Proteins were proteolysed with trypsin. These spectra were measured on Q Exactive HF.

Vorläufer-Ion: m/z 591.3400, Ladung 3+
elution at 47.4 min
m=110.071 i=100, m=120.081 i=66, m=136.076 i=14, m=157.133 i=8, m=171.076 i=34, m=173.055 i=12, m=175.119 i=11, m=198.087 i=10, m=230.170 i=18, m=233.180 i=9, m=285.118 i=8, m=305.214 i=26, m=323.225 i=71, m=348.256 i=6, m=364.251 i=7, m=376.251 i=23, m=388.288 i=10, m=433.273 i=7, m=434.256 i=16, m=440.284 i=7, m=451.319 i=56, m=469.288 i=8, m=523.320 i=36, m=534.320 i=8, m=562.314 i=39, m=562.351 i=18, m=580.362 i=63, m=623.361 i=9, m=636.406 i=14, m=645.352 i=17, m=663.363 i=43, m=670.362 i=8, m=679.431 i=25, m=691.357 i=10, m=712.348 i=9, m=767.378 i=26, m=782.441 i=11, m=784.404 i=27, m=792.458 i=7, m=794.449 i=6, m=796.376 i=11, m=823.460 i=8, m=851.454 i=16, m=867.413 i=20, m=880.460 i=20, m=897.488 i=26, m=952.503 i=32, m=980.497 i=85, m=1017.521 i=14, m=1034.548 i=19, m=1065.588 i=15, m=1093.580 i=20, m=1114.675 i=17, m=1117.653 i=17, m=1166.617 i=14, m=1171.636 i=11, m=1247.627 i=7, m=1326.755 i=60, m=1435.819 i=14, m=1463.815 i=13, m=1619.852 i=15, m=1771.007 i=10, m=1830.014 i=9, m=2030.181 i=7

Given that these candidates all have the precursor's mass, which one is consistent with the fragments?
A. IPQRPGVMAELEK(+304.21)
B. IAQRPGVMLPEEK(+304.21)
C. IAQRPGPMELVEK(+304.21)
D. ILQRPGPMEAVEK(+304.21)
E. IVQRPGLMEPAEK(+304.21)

The answer is C. Counting the matched b and y ions gives 3 for A, 5 for B, 9 for C, 4 for D and 2 for E.

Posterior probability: 99%
What each peak is:
* 451.32 = y1
* 580.36 = y2
* 679.43 = y3
* 794.45 = y11²⁺
* 469.29 = b4
* 623.36 = b6
* 851.45 = b8
* 980.50 = b9
* 1093.58 = b10
* 562.35 = y2-H2O
* 157.13 = a2
* 823.46 = a8
* 952.50 = a9
* 1065.59 = a10
* 305.21 = tag ion